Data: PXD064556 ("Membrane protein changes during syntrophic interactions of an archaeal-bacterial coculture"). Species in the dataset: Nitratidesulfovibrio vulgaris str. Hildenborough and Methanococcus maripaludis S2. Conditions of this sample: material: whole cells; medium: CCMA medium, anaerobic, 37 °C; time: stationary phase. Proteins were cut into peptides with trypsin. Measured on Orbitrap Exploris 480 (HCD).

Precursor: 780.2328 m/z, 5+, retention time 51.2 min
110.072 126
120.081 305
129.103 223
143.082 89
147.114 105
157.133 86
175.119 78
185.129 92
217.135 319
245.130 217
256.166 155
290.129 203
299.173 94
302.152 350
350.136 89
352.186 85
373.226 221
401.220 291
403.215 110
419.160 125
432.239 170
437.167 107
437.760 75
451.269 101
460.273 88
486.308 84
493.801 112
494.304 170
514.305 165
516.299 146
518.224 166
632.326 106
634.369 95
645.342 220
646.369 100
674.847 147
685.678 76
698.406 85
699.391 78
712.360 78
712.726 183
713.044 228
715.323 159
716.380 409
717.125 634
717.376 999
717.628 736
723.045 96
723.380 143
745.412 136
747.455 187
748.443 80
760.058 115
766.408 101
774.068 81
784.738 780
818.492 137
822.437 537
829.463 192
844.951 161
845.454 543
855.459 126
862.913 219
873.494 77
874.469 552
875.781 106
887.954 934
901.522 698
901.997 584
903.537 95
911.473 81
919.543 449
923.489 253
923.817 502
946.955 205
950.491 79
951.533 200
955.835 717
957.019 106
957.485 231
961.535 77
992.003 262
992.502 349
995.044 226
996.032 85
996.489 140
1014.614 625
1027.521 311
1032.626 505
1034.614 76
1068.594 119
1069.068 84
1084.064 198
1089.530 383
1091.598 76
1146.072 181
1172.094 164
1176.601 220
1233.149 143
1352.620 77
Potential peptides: {"AALLGAHIATIPFGVLGQLAAHPLTDAGLAAFDRDWAR": "firm"}
Chemical formula: C179H278N50O48
Matched intensity: 53%
Bond coverage: 20 of 37
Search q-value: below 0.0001
Order not shown by the fragments: L4-H7, G17-Q18, A21-H22, P23-D26, A27-D33, R34-D35, W36-A37
Ions assigned: 110.072 [imm H], 120.081 [imm F], 143.082 [b2+], 157.133 [int(AL-CO)], 175.119 [y1+], 185.129 [int(AL)], 217.135 [int(PF-CO)], 245.130 [int(PF)], 256.166 [b3+], 299.173 [int(LGQ)], 302.152 [int(PFG)], 352.186 [y5++], 401.220 [int(PFGV)], 432.239 [y3+], 451.269 [b10-H2O++], 460.273 [b10++], 514.305 [int(PFGVL)], 634.369 [b7+], 674.847 [y12++], 723.045 [y20+++], 723.380 [y20+++ M+1], 747.455 [b8+], 784.738 [y22+++], 818.492 [b9+], 822.437 [y23+++], 855.459 [y24+++], 874.469 [y25+++], 887.954 [y16++], 901.522 [b10-H2O+], 919.543 [b10+], 923.489 [y26+++], 923.817 [y26+++ M+1], 955.835 [y27+++], 992.003 [y18++], 992.502 [y18++ M+1], 1014.614 [b11-H2O+], 1027.521 [y19++], 1032.626 [b11+], 1084.064 [y20++], 1089.530 [y9-H2O+], 1176.601 [y22++], 1233.149 [y23++]
Probably mixed in: SDFSVIGTWKDDIKIDAEAVK/3 at m/z 779.74, with 147.114 [y1+], 350.136 [b3+], 437.167 [b4+], 632.326 [y6+], 745.412 [y7+]